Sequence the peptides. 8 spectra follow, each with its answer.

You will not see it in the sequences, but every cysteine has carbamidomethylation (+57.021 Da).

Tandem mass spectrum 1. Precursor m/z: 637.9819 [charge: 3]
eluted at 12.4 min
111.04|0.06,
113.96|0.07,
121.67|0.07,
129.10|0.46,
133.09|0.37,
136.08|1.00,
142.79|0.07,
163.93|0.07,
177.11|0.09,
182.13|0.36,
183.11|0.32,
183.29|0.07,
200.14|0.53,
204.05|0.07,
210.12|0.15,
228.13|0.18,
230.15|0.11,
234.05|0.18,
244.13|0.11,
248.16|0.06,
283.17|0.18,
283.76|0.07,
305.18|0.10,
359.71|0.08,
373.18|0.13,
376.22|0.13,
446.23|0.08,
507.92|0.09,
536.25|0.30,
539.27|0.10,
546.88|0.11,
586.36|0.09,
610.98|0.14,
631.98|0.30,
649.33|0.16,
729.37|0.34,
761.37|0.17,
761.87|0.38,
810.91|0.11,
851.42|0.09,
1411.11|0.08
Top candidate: QVYPGKITDNM(ox)LCAGTK
Probability correct: 90%
Chemical formula: C81H134N22O27S2 | Monoisotopic mass: 1910.9230 Da
Interpreted peaks:
* 248.16 = y(2)
* 305.18 = y(3)
* 376.22 = y(4)
* 536.25 = y(5)
* 649.33 = y(6)
* 761.37 = y(14)²⁺
* 507.92 = y(14)³⁺
* 228.13 = b(2)
* 129.10 = y(1)-H2O
* 230.15 = y(2)-H2O
* 729.37 = y(14)-CH4SO²⁺
* 210.12 = b(2)-H2O
* 373.18 = b(3)-H2O
* 200.14 = a(2)
* 631.98 = p-H2O³⁺
* 283.17 = PGK internal
* 136.08 = immonium Y

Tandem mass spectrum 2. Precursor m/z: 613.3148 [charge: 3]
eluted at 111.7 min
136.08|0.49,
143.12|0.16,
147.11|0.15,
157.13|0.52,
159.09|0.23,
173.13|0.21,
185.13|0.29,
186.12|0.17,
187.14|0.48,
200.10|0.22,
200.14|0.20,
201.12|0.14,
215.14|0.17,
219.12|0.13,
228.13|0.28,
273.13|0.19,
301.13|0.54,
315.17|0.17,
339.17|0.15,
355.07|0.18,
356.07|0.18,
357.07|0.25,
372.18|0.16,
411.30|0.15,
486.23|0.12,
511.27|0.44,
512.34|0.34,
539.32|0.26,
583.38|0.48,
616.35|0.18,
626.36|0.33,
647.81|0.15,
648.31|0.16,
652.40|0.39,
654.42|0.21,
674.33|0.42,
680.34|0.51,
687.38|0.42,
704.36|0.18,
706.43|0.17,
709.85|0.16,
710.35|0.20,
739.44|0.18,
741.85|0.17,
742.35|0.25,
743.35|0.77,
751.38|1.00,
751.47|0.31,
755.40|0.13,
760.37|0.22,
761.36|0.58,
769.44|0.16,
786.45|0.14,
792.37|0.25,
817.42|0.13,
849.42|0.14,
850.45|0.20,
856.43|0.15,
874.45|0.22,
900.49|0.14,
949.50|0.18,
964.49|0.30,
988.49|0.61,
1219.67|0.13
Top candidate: HYPLYSLNVASM(ox)WLK
Probability correct: 99%
Chemical formula: C87H128N20O22S | Monoisotopic mass: 1836.9233 Da
Interpreted peaks:
* 147.11 = y(1)
* 680.34 = y(5)
* 751.38 = y(6)
* 850.45 = y(7)
* 964.49 = y(8)
* 301.13 = b(2)
* 511.27 = b(4)
* 674.33 = b(5)
* 761.36 = b(6)
* 874.45 = b(7)
* 988.49 = b(8)
* 616.35 = y(5)-CH4SO
* 687.38 = y(6)-CH4SO
* 786.45 = y(7)-CH4SO
* 900.49 = y(8)-CH4SO
* 743.35 = b(6)-H2O
* 372.18 = b(6)-H2O²⁺
* 856.43 = b(7)-H2O
* 486.23 = b(8)-NH3²⁺
* 273.13 = a(2)
* 173.13 = SL-CO internal
* 200.14 = LN-CO internal
* 201.12 = SL internal
* 228.13 = LN internal
* 315.17 = SLN internal
* 136.08 = immonium Y
* 159.09 = immonium W

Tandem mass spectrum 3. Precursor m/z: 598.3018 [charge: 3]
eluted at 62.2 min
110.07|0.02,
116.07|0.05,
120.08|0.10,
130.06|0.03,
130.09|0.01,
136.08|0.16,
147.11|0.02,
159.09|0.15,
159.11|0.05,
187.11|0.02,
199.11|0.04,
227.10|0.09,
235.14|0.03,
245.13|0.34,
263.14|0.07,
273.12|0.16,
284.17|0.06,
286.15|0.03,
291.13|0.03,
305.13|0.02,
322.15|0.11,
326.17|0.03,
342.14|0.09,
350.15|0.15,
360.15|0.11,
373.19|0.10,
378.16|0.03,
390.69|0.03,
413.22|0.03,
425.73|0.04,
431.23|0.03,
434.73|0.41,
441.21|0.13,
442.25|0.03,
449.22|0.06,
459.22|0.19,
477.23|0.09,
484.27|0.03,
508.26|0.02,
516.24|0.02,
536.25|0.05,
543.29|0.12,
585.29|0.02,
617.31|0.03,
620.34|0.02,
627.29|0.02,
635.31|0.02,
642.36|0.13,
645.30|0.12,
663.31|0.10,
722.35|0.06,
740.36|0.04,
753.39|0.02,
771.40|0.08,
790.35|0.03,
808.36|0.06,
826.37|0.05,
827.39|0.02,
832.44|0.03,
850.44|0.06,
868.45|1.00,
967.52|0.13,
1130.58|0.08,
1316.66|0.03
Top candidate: (ac)-TFSVWYVPEVTGTHK
Probability correct: 99%
Chemical formula: C85H121N19O24 | Monoisotopic mass: 1791.8832 Da
Interpreted peaks:
* 147.11 = y(1)
* 284.17 = y(2)
* 543.29 = y(5)
* 642.36 = y(6)
* 771.40 = y(7)
* 868.45 = y(8)
* 434.73 = y(8)²⁺
* 967.52 = y(9)
* 484.27 = y(9)²⁺
* 1130.58 = y(10)
* 1316.66 = y(11)
* 291.13 = b(2)
* 378.16 = b(3)
* 477.23 = b(4)
* 663.31 = b(5)
* 826.37 = b(6)
* 130.09 = y(1)-NH3
* 753.39 = y(7)-H2O
* 850.44 = y(8)-H2O
* 425.73 = y(8)-H2O²⁺
* 273.12 = b(2)-H2O
* 360.15 = b(3)-H2O
* 459.22 = b(4)-H2O
* 645.30 = b(5)-H2O
* 808.36 = b(6)-H2O
* 116.07 = a(1)
* 263.14 = a(2)
* 159.11 = SV-CO internal
* 187.11 = SV internal
* 199.11 = PE-CO internal
* 227.10 = PE internal
* 286.15 = VW internal
* 322.15 = WY-CO internal
* 326.17 = VPE internal
* 350.15 = WY internal
* 373.19 = SVW internal
* 449.22 = VWY internal
* 536.25 = SVWY internal
* 585.29 = PEVTGT internal
* 110.07 = immonium H
* 120.08 = immonium F
* 136.08 = immonium Y
* 159.09 = immonium W

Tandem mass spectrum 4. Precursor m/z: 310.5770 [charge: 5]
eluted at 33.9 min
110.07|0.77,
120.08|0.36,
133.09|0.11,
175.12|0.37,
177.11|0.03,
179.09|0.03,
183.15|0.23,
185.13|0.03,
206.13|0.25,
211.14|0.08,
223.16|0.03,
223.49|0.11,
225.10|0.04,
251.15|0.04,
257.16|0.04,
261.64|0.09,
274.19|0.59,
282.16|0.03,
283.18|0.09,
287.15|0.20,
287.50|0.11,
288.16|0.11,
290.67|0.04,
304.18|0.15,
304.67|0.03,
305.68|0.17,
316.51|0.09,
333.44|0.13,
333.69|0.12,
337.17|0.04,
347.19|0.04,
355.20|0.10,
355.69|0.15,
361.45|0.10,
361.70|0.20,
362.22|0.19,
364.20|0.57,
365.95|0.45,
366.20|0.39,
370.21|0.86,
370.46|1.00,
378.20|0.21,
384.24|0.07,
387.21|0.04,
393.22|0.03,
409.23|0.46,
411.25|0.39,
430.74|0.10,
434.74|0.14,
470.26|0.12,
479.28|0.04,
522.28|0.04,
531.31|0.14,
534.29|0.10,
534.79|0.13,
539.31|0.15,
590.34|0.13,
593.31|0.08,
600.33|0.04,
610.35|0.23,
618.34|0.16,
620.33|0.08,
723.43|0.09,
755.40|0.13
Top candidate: AFRLNSHLAQHVR
Probability correct: 99%
Chemical formula: C68H109N25O17 | Monoisotopic mass: 1547.8433 Da
Interpreted peaks:
* 175.12 = y(1)
* 274.19 = y(2)
* 411.25 = y(3)
* 206.13 = y(3)²⁺
* 539.31 = y(4)
* 610.35 = y(5)
* 305.68 = y(5)²⁺
* 723.43 = y(6)
* 362.22 = y(6)²⁺
* 430.74 = y(7)²⁺
* 287.50 = y(7)³⁺
* 316.51 = y(8)³⁺
* 470.26 = b(8)²⁺
* 257.16 = y(2)-NH3
* 522.28 = y(4)-NH3
* 261.64 = y(4)-NH3²⁺
* 593.31 = y(5)-NH3
* 384.24 = RLN internal
* 531.31 = FRLN internal
* 110.07 = immonium H
* 120.08 = immonium F

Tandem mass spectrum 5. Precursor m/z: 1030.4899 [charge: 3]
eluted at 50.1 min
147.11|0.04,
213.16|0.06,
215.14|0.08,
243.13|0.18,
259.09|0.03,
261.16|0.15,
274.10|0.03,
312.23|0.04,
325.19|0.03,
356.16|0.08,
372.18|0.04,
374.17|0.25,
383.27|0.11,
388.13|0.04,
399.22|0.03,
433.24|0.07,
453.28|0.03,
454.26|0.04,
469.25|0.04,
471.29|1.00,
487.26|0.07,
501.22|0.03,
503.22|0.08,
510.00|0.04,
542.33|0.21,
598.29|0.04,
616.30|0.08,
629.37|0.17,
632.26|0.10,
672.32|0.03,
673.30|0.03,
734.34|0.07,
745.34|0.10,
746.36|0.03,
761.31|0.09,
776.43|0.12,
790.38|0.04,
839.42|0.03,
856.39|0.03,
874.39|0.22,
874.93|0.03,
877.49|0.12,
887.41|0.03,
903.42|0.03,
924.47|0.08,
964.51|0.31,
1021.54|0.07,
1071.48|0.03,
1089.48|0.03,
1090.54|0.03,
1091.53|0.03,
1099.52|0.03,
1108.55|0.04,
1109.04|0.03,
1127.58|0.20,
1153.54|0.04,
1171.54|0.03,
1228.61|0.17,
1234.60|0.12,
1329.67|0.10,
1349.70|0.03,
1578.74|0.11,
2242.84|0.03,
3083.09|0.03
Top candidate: EIMLEEEPSITSGESQTTYSTFSAPLNK
Probability correct: 99%
Chemical formula: C133H209N31O51S | Monoisotopic mass: 3088.4434 Da
Interpreted peaks:
* 147.11 = y(1)
* 261.16 = y(2)
* 471.29 = y(4)
* 542.33 = y(5)
* 629.37 = y(6)
* 776.43 = y(7)
* 877.49 = y(8)
* 964.51 = y(9)
* 1127.58 = y(10)
* 1228.61 = y(11)
* 1329.67 = y(12)
* 1108.55 = y(21)²⁺
* 243.13 = b(2)
* 374.17 = b(3)
* 487.26 = b(4)
* 616.30 = b(5)
* 745.34 = b(6)
* 874.39 = b(7)
* 1171.54 = b(10)
* 453.28 = y(4)-H2O
* 454.26 = y(4)-NH3
* 1099.52 = y(21)-H2O²⁺
* 356.16 = b(3)-H2O
* 469.25 = b(4)-H2O
* 598.29 = b(5)-H2O
* 1153.54 = b(10)-H2O
* 215.14 = a(2)
* 259.09 = EE internal
* 274.10 = SGE internal
* 325.19 = PLN internal
* 372.18 = LEE internal
* 388.13 = EEE internal
* 399.22 = PSIT internal
* 501.22 = LEEE internal
* 503.22 = MLEE internal
Probably co-isolated: LVVAVGSSLHSYIWDSAQK, charge 2, m/z 1030.55; its peaks: b(2) 213.16, b(3) 312.23, b(4) 383.27, y(4) 433.24, y(6) 734.34

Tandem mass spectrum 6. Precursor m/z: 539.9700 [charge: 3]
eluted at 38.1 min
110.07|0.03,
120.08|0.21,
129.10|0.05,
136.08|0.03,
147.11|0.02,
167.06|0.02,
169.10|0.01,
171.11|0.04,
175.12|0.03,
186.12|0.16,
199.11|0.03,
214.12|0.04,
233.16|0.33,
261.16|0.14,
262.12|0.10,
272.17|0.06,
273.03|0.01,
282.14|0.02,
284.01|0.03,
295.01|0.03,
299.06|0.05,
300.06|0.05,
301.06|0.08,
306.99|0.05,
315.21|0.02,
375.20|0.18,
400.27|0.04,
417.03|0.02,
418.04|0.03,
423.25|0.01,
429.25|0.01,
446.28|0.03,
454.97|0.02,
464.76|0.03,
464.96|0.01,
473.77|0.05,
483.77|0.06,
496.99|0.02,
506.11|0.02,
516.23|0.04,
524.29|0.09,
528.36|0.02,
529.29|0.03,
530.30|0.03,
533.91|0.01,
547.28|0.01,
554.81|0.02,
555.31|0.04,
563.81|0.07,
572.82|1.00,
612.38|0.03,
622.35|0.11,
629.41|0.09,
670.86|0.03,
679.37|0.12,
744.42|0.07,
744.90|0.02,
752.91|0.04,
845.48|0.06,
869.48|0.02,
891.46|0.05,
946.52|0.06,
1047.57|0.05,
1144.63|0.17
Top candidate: LFNVPTTTDTKKPR
Probability correct: 99%
Chemical formula: C72H120N20O22 | Monoisotopic mass: 1616.8886 Da
Interpreted peaks:
* 175.12 = y(1)
* 272.17 = y(2)
* 400.27 = y(3)
* 528.36 = y(4)
* 629.41 = y(5)
* 315.21 = y(5)²⁺
* 845.48 = y(7)
* 423.25 = y(7)²⁺
* 946.52 = y(8)
* 473.77 = y(8)²⁺
* 1047.57 = y(9)
* 524.29 = y(9)²⁺
* 1144.63 = y(10)
* 572.82 = y(10)²⁺
* 622.35 = y(11)²⁺
* 679.37 = y(12)²⁺
* 752.91 = y(13)²⁺
* 261.16 = b(2)
* 375.20 = b(3)
* 612.38 = y(5)-NH3
* 464.76 = y(8)-H2O²⁺
* 563.81 = y(10)-H2O²⁺
* 670.86 = y(12)-NH3²⁺
* 233.16 = a(2)
* 171.11 = PT-CO internal
* 186.12 = NV-CO internal
* 199.11 = PT internal
* 214.12 = NV internal
* 262.12 = FN internal
* 516.23 = PTTTD internal
* 120.08 = immonium F

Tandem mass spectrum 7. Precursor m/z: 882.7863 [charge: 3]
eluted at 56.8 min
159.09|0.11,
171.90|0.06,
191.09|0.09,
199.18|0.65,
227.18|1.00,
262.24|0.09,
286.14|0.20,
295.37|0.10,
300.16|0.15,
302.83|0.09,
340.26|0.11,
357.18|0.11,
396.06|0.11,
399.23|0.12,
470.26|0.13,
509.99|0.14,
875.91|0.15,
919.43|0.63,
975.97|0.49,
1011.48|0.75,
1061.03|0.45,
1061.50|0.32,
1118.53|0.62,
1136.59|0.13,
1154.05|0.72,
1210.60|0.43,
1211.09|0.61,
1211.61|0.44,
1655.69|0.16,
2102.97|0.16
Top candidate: LLIADVAISASEFMFEETRNYVK
Probability correct: 90%
Chemical formula: C120H188N28O37S | Monoisotopic mass: 2645.3411 Da
Interpreted peaks:
* 875.91 = y(14)²⁺
* 919.43 = y(15)²⁺
* 975.97 = y(16)²⁺
* 1011.48 = y(17)²⁺
* 1061.03 = y(18)²⁺
* 1118.53 = y(19)²⁺
* 1154.05 = y(20)²⁺
* 1210.60 = y(21)²⁺
* 227.18 = b(2)
* 340.26 = b(3)
* 199.18 = a(2)
* 286.14 = ADV internal
* 300.16 = IAD internal
* 357.18 = ADVA internal

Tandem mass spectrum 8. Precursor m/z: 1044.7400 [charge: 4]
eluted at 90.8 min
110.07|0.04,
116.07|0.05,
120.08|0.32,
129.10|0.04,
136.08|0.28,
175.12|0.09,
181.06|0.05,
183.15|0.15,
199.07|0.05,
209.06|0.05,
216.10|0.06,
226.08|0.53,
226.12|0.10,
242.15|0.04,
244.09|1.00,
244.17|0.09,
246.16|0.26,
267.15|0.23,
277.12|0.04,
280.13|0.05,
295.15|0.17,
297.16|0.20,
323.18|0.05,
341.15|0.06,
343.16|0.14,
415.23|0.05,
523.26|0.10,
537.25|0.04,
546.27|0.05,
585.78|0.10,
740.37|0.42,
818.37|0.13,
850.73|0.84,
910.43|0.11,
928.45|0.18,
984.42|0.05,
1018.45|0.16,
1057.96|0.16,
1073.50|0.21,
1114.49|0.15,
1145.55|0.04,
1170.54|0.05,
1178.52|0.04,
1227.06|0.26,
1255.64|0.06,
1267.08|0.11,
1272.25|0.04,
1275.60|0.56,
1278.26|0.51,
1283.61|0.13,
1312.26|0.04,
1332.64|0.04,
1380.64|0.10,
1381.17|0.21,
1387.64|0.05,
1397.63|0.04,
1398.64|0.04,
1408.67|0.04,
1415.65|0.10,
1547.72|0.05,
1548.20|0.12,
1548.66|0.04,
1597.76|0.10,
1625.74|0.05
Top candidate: ENVPENSRPATGYPLPPQIFNESQYRGDYDAFFEAR via the M+1 peak
Probability correct: 85%
Not ruled out: none of these (prob. 15%)
Chemical formula: C187H268N50O60 | Monoisotopic mass: 4173.9457 Da
Interpreted peaks:
* 175.12 = y(1)
* 246.16 = y(2)
* 740.37 = y(6)
* 1018.45 = y(8)
* 984.42 = y(16)²⁺
* 1057.96 = y(17)²⁺
* 1114.49 = y(18)²⁺
* 1178.52 = y(19)²⁺
* 1227.06 = y(20)²⁺
* 818.37 = y(20)³⁺
* 1275.60 = y(21)²⁺
* 850.73 = y(21)³⁺
* 1380.64 = y(23)²⁺
* 1278.26 = y(33)³⁺
* 244.09 = b(2)
* 343.16 = b(3)
* 1415.65 = b(13)
* 1267.08 = y(21)-NH3²⁺
* 226.08 = b(2)-H2O
* 1397.63 = b(13)-H2O
* 1398.64 = b(13)-NH3
* 216.10 = a(2)
* 226.12 = PQ internal
* 242.15 = QI internal
* 277.12 = FE internal
* 341.15 = PEN internal
* 120.08 = immonium F
* 136.08 = immonium Y

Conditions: In terms of species, the sample is from Homo sapiens. For digestion, trypsin was used. Fragmentation used: HCD.